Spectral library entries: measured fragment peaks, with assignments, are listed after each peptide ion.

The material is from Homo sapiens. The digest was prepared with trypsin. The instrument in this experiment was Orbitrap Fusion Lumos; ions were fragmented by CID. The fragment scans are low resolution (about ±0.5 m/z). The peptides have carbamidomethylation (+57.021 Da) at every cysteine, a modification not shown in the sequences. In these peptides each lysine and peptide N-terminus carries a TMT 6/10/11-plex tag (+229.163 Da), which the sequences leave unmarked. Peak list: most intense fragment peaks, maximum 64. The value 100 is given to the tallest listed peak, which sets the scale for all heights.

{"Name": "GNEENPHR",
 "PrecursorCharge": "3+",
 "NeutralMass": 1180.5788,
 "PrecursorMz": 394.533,
 "moz": [175.16, 205.21, 220.25, 226.12, 245.22, 248.30, 253.45, 256.86, 262.23, 275.49, 290.18, 298.74, 307.32, 312.43, 317.91, 321.11, 321.88, 326.63, 330.27, 331.23, 334.72, 345.79, 346.97, 355.28, 361.40, 362.33, 365.60, 370.11, 371.38, 372.00, 373.56, 374.61, 376.46, 377.28, 378.50, 379.44, 381.40, 382.98, 385.81, 388.87, 401.27, 409.29, 410.29, 434.86, 443.84, 446.29, 463.32, 467.58, 490.35, 501.41, 502.36, 504.21, 512.21, 513.17, 523.31, 524.28, 530.33, 531.37, 556.95, 574.40, 659.38, 660.40, 756.36, 773.42],
 "rel": [11, 38, 3, 5, 6, 5, 4, 3, 13, 9, 6, 4, 6, 15, 13, 5, 9, 6, 7, 3, 4, 7, 3, 5, 3, 7, 11, 36, 19, 7, 12, 11, 8, 10, 6, 15, 12, 33, 65, 100, 11, 58, 9, 5, 17, 14, 8, 4, 7, 38, 4, 10, 5, 8, 32, 6, 44, 5, 4, 4, 23, 4, 7, 9],
 "label": ["y1", "y3++", "", "", "", "", "", "", "y4++", "", "", "", "", "", "y5-H2O++", "", "", "", "b4++", "", "", "", "", "", "", "", "", "", "", "", "", "", "", "", "", "", "", "", "", "prec-H2O+++", "b2", "y3", "y3 13C", "", "", "", "", "", "", "", "", "b7++", "", "", "y4", "y4 13C", "b3", "b3 13C", "", "", "b4", "b4 13C", "", "b5"]}
P(correct): 99%

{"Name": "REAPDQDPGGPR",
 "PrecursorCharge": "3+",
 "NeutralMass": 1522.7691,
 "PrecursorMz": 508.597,
 "moz": [230.22, 232.09, 244.20, 246.19, 293.60, 362.13, 363.70, 386.28, 399.80, 430.04, 449.67, 456.30, 458.83, 463.81, 465.20, 466.34, 469.91, 472.58, 475.38, 476.11, 476.81, 478.05, 482.65, 483.32, 484.35, 485.37, 487.15, 490.38, 491.25, 496.57, 497.55, 499.80, 502.72, 521.28, 521.93, 527.24, 569.40, 598.45, 627.05, 631.49, 684.10, 685.34, 726.46, 727.48, 785.49],
 "rel": [1, 1, 1, 1, 1, 2, 1, 1, 49, 2, 2, 1, 8, 3, 2, 2, 1, 2, 1, 2, 1, 1, 2, 67, 8, 3, 7, 2, 1, 2, 1, 8, 6, 100, 23, 1, 3, 2, 4, 2, 1, 1, 9, 1, 1],
 "label": ["", "", "", "", "", "", "", "", "b5++", "", "", "", "", "b6++", "y5-H2O", "", "", "", "", "", "", "", "", "y5", "y5 13C", "", "", "", "", "", "", "", "prec-H2O+++", "b7++", "", "", "b3-NH3", "", "b10++", "", "", "", "y7", "y7 13C", ""]}
P(correct): 99%